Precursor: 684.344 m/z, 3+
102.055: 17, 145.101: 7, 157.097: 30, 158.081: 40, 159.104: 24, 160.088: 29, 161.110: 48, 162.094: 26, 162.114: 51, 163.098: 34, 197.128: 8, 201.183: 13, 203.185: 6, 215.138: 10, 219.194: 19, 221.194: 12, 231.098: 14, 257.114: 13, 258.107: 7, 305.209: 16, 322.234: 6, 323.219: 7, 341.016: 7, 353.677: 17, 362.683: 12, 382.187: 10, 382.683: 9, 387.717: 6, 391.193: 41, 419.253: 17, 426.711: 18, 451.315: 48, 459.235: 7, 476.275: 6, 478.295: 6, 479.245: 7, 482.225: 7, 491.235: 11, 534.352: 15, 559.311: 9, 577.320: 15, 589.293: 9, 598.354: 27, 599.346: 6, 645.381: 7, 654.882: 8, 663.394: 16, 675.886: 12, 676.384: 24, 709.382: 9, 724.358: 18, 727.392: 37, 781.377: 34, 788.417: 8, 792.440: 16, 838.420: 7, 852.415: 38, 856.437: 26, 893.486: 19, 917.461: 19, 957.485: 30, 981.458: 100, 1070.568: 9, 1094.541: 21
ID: [iTRAQ8plex]-NGTM[Oxidation]GAELTEEM[Oxidation]K[iTRAQ8plex] (almost certain, 99%)
Calculated mass: 2050.0172 Da
Matched intensity: 49%
Cleavages seen: 12 of 12
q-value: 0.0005
Precursor neutral mass: 2050.010 Da
Residues whose order the peaks leave open: none
Fragment matches:
102.055: 17 [imm E], 145.101: 7 [?], 157.097: 30 [?], 158.081: 40 [?], 159.104: 24 [?], 160.088: 29 [?], 161.110: 48 [?], 162.094: 26 [?], 162.114: 51 [?], 163.098: 34 [?], 197.128: 8 [?], 201.183: 13 [?], 203.185: 6 [?], 215.138: 10 [?], 219.194: 19 [?], 221.194: 12 [?], 231.098: 14 [?], 257.114: 13 [?], 258.107: 7 [int GAE], 305.209: 16 [cleaved tag], 322.234: 6 [?], 323.219: 7 [?], 341.016: 7 [?], 353.677: 17 [?], 362.683: 12 [?], 382.187: 10 [?], 382.683: 9 [?], 387.717: 6 [?], 391.193: 41 [?], 419.253: 17 [b1], 426.711: 18 [?], 451.315: 48 [y1], 459.235: 7 [?], 476.275: 6 [b2], 478.295: 6 [?], 479.245: 7 [y5++], 482.225: 7 [?], 491.235: 11 [?], 534.352: 15 [y2-CH4SO], 559.311: 9 [b3-H2O], 577.320: 15 [b3], 589.293: 9 [?], 598.354: 27 [y2], 599.346: 6 [?], 645.381: 7 [?], 654.882: 8 [?], 663.394: 16 [y3-CH4SO], 675.886: 12 [?], 676.384: 24 [?], 709.382: 9 [y3-H2O], 724.358: 18 [b4], 727.392: 37 [y3], 781.377: 34 [b5], 788.417: 8 [b6-CH4SO], 792.440: 16 [y4-CH4SO], 838.420: 7 [y4-H2O], 852.415: 38 [b6], 856.437: 26 [y4], 893.486: 19 [y5-CH4SO], 917.461: 19 [b7-CH4SO], 957.485: 30 [y5], 981.458: 100 [b7], 1070.568: 9 [y6], 1094.541: 21 [b8]

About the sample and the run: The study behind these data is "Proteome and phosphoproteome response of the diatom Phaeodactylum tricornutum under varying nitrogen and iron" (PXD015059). organism=Phaeodactylum tricornutum. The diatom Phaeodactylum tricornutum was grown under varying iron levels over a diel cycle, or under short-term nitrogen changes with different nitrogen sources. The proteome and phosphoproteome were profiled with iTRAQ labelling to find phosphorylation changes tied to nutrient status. Recorded for this sample: material: cells. Proteins were subjected to digestion with trypsin. Acquisition instrument: LTQ Orbitrap Velos.